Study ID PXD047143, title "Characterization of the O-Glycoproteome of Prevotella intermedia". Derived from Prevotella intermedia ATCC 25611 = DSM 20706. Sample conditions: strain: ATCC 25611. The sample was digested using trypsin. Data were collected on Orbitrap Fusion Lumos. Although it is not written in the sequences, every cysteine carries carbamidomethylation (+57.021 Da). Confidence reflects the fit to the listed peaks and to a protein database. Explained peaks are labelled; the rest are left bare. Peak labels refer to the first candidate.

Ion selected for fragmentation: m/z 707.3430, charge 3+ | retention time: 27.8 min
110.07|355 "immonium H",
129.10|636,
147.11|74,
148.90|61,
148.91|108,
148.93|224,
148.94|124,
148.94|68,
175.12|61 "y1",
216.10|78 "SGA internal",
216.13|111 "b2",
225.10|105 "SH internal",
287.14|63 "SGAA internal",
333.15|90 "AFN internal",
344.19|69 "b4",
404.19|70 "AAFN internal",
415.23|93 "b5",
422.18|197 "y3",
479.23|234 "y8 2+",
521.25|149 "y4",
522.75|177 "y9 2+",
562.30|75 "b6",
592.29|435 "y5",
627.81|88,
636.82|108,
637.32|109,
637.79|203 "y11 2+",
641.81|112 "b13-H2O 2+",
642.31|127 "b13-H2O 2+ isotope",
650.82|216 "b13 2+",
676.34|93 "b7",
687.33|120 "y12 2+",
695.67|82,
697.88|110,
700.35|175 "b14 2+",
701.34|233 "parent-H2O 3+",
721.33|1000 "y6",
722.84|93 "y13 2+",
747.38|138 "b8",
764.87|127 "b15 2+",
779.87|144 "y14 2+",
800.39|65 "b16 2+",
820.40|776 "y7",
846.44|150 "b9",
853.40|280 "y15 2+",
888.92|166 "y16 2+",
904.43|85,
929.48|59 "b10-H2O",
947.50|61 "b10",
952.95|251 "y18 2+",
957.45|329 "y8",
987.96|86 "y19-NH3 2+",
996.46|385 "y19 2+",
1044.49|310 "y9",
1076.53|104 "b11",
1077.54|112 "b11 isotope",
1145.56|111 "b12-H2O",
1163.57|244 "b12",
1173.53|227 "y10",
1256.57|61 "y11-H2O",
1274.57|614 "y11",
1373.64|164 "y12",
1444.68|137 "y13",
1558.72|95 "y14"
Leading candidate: KSGAAFNAVTESHVEAVCSR, 99%
Modified residues: only the fixed ones
Formula: C88H142N28O31S
Explained intensity: 84%
Bond coverage: 17 of 19
Neutral mass: 2119.007 Da
Residues whose order the peaks leave open: G3-A4, C18-S19